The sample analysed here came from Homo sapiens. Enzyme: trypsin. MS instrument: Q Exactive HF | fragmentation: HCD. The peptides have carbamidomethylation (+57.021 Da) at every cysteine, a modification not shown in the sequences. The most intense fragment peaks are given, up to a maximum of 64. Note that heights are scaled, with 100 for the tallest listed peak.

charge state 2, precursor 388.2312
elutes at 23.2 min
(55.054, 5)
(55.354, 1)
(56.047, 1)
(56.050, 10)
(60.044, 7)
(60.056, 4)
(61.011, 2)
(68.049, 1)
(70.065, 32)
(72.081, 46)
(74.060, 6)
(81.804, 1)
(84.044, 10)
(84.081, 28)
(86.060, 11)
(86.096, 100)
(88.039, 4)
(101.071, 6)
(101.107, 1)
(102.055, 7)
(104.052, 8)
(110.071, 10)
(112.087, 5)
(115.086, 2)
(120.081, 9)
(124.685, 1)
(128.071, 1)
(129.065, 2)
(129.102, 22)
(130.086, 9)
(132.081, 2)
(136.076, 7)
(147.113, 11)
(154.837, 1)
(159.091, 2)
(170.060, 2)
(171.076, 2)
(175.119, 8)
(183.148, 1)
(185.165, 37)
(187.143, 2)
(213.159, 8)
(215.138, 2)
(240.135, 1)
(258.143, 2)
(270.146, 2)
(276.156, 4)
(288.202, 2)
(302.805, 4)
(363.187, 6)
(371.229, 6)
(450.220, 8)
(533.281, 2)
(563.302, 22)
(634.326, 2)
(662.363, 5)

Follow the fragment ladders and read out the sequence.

Neutral mass 774.448 Da (precursor m/z 388.2312, 2+).

y ladder, read from the C-terminal end, beginning with water plus a proton (19.018):
y1 147.113: +128.095 = K
y2 276.156: +129.043 = E
y3 363.187: +87.031 = S
y4 450.220: +87.033 = S
y5 563.302: +113.082 = L/I
Going from the last y ion to the whole peptide (MH+): 212.15 = a gap that may be L/I + V (this step gives no order)

What the steps support is [212.15 Da]LSSEK; they leave the rest open. Read L as L or I.

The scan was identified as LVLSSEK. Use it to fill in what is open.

212.15 Da is LV, whose residues add up to 212.152.
Whole peptide: calculated 774.449 Da, measured 774.448.

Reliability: almost certain
Fragment annotation: 60.044 (immonium S), 72.081 (immonium V), 84.044 (immonium E-18), 84.081 (immonium K-17), 86.096 (immonium L/I), 101.107 (immonium K), 102.055 (immonium E), 129.102 (y1-18), 130.086 (y1-17), 147.113 (y1), 185.165 (a2), 213.159 (b2), 258.143 (y2-18), 276.156 (y2), 363.187 (y3), 450.220 (y4), 563.302 (y5)